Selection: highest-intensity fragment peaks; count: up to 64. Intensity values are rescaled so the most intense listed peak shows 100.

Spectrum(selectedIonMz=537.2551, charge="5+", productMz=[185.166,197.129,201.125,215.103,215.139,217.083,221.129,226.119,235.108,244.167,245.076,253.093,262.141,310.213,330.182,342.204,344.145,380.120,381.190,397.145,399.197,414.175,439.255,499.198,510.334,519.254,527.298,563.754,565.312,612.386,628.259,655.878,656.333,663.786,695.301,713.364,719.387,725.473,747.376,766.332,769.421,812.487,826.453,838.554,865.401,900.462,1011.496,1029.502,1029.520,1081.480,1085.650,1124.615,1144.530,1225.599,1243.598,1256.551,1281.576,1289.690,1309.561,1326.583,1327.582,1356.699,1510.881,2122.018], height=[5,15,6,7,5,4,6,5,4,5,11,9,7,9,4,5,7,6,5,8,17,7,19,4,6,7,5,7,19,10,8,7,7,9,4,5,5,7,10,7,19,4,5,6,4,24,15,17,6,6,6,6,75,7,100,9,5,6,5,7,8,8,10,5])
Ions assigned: y2 = 262.141 | y3 = 399.197 | y4 = 527.298 | y5 = 656.333 | y6 = 769.421 | y7 = 900.462 | y8 = 1029.502 | y9 = 1144.530 | y10 = 1243.598 | y11 = 1356.699 | y18 = 2122.018 | b5 = 414.175 | b11 2+ = 563.754 | b12 2+ = 628.259 | b13 = 1326.583 | b13 2+ = 663.786 | y3-H2O = 381.190 | y8-H2O = 1011.496 | y10-H2O = 1225.599 | b5-NH3 = 397.145 | b13-NH3 = 1309.561 | VD internal = 215.103 | DE-CO internal = 217.083 | DE internal = 245.076 | DH internal = 253.093 | VDE internal = 344.145 | b13 iso1 = 1327.582
Peptide call: AGGNNFLDHEAEAIVDEMLEKHDK
Chance of being right: 99%
Mods: none
Theoretical neutral mass: 2681.2391 Da
Explained intensity: 61%
Protein: EF-hand domain-containing protein (NEMVEDRAFT_v1g245530, A7SIS2)
Position in protein: 137-160
Protein's organism: Nematostella vectensis
Measured neutral mass: 2681.239 Da

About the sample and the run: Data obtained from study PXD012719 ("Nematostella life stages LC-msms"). Organism(s): Nematostella vectensis. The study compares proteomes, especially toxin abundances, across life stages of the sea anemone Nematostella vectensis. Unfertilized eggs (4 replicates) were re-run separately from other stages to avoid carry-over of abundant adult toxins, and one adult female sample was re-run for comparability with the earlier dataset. Cleaved with trypsin. MS/MS acquired on Q Exactive. Fragment peaks have been charge-reduced to 1+ wherever their charge could be determined.